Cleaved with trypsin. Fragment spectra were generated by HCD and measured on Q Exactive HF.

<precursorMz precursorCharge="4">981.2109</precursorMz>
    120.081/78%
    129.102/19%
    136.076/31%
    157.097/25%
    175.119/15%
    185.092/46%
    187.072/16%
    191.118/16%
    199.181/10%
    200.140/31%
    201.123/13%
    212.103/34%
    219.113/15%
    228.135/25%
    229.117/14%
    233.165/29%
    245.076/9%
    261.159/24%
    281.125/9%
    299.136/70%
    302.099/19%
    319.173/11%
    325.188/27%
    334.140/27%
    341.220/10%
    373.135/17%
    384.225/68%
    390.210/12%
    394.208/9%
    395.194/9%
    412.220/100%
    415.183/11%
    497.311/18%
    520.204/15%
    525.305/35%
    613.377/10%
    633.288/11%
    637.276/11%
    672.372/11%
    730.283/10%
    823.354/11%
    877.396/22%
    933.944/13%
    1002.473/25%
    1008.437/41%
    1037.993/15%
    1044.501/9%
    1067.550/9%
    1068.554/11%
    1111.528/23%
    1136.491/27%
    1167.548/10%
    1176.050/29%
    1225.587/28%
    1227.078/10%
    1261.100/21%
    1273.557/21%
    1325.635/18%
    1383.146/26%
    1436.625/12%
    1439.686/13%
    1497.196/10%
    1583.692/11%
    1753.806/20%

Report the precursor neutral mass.
3920.814 Da, from (m/z − 1.00728) × 4.

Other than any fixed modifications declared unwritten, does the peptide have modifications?
Yes, it has carbamidomethylation on C29 and carbamidomethylation on C30.

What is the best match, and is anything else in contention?
SPNIIFADADLDEAVEFAHIGLFYHQGQC(+57.02)C(+57.02)IAGSR
How sure: very high, 99%

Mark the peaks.
y1 = 175.12 | y3 = 319.17 | y4 = 390.21 | y7 = 823.35 | y9 = 1008.44 | y10 = 1136.49 | y11 = 1273.56 | y11++ = 637.28 | y12 = 1436.63 | y13 = 1583.69 | y15 = 1753.81 | y15++ = 877.40 | y16++ = 933.94 | y17++ = 1002.47 | y18++ = 1037.99 | y19++ = 1111.53 | y20++ = 1176.05 | y21++ = 1225.59 | y22++ = 1261.10 | y23++ = 1325.64 | y24++ = 1383.15 | y25++ = 1439.69 | y26++ = 1497.20 | b2 = 185.09 | b3 = 299.14 | b4 = 412.22 | b5 = 525.31 | b6 = 672.37 | b10 = 1044.50 | y20-NH3++ = 1167.55 | b3-H2O = 281.13 | b4-H2O = 394.21 | b4-NH3 = 395.19 | a2 = 157.10 | a4 = 384.23 | a5 = 497.31 | internal AD = 187.07 | internal FA-CO = 191.12 | internal NI-CO = 200.14 | internal DL-CO = 201.12 | internal PN = 212.10 | internal FA = 219.11 | internal NI = 228.14 | internal DL = 229.12 | internal IF-CO = 233.17 | internal DE = 245.08 | internal IF = 261.16 | internal DAD = 302.10 | internal PNI = 325.19 | internal FAD = 334.14 | internal NII = 341.22 | internal ADAD = 373.14 | internal DADL = 415.18 | F immonium = 120.08 | Y immonium = 136.08

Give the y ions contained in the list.
y1, y3, y4, y7, y9, y10, y11, y12, y13, y15, y16, y17, y18, y19, y20, y21, y22, y23, y24, y25 and y26.